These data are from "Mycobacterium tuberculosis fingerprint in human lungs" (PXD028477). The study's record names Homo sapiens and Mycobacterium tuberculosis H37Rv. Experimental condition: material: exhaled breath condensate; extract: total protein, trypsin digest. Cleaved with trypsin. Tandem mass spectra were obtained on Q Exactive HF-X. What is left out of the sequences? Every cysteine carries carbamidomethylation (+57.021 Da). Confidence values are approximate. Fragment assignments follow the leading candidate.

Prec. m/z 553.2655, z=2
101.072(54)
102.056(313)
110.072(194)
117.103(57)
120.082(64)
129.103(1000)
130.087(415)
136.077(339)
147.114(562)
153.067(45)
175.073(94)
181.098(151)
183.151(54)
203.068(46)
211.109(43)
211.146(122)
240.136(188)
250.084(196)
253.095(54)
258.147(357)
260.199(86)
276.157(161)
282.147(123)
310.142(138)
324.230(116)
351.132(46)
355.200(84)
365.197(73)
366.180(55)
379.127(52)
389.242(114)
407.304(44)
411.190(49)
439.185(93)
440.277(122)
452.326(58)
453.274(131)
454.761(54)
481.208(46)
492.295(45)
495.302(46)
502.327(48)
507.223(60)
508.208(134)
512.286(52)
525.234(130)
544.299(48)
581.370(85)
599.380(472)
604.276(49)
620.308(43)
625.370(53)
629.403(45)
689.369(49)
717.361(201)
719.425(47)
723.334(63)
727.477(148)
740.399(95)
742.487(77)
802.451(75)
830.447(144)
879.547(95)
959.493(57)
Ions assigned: 147.114 = y1, 260.199 = y2, 512.286 = y4, 625.370 = y5, 740.399 = y6, 203.068 = b2, 129.103 = y1-18, 130.087 = y1-17, 175.073 = a2, 366.180 = internal DLH, 481.208 = internal DLHD, 110.072 = imm(H), 136.077 = imm(Y)
Rank 1: DSYDLHDLK
Reliability: near certain
Mods: none | Elemental formula: C48H72N12O18 | Calculated monoisotopic mass: 1104.5088 Da | Mass error: +7.0 ppm | Bond coverage: 6 of 8 | Protein match: Apolipoprotein B-100 (APOB, P04114) | Residues: 2187-2195 | Protein's organism: Homo sapiens | Neutral mass: 1104.516 Da
Probably co-isolated: VQHIQLLQK/2 at m/z 553.84, with 365.197 = b3, 629.403 = y5, 719.425 = b6, 742.487 = y6, 879.547 = y7